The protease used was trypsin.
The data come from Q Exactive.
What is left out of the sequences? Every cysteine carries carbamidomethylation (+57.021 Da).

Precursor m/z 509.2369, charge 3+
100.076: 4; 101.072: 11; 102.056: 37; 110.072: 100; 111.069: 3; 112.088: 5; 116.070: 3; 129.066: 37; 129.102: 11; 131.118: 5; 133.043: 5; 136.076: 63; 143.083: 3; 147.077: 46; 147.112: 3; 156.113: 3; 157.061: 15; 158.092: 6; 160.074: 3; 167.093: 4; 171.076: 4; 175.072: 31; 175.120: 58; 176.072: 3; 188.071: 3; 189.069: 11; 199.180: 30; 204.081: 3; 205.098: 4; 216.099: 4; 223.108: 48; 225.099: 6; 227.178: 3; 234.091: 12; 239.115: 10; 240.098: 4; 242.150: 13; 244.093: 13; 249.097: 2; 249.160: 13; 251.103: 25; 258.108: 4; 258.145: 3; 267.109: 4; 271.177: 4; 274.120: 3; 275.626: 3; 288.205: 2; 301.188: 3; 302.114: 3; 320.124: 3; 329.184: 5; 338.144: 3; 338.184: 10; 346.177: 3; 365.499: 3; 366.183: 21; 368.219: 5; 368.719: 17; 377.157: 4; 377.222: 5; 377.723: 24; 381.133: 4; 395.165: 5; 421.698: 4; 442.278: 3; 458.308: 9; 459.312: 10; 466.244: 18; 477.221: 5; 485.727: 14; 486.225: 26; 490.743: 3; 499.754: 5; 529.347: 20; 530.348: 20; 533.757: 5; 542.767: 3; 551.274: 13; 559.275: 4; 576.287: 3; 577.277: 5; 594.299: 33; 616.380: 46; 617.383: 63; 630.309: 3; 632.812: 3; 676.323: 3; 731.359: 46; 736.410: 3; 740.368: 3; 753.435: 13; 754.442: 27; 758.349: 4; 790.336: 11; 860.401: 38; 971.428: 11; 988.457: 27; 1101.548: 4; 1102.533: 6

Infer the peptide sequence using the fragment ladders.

Taking the precursor at m/z 509.2369 with its charge of 3+, we get a neutral mass of 1524.689 Da.

y series, C-terminal residue first, counted from water plus a proton (19.018):
y1 175.120: +156.102 = R
y2 338.184: +163.064 = Y
y3 466.244: +128.060 = Q
y4 594.299: +128.055 = Q
y5 731.359: +137.060 = H
y6 860.401: +129.042 = E
y7 988.457: +128.056 = Q
y8 1101.548: +113.091 = L/I
From: last y ion; to: whole peptide (MH+); difference: 424.15 = residues left unassigned

That gives (424.15 Da)LQEHQQYR; these steps do not settle the rest. Each L may be isoleucine.

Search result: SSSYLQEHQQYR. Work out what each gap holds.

- SSSY: calculated 424.159, observed 424.15
The peptide's calculated mass is 1524.696 Da.

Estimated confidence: very strong, 99%
Labelled peaks: imm(Q) 101.07, imm(E) 102.06, imm(H) 110.07, imm(R-NH3) 112.09, imm(Y) 136.08, a2 147.08, b2-H2O 157.06, y1-NH3 158.09, b2 175.07, y1 175.12, int(SY-CO) 223.11, int(EH-CO) 239.12, int(QE-H2O) 240.10, int(LQ) 242.15, b3-H2O 244.09, int(EH-H2O) 249.10, int(SY) 251.10, int(QE) 258.11, int(EH) 267.11, y2 338.18, y5 2+ 366.18, int(QEH-H2O) 377.16, int(QEH) 395.17, y6-H2O 2+ 421.70, y3 466.24, y7-H2O 2+ 485.73, y7-NH3 2+ 486.23, y8-NH3 2+ 542.77, y8 2+ 551.27, y4-H2O 576.29, y4-NH3 577.28, y4 594.30, y9 2+ 632.81, y10 2+ 676.32, y5 731.36, y6 860.40, y7-NH3 971.43, y7 988.46, y8 1101.55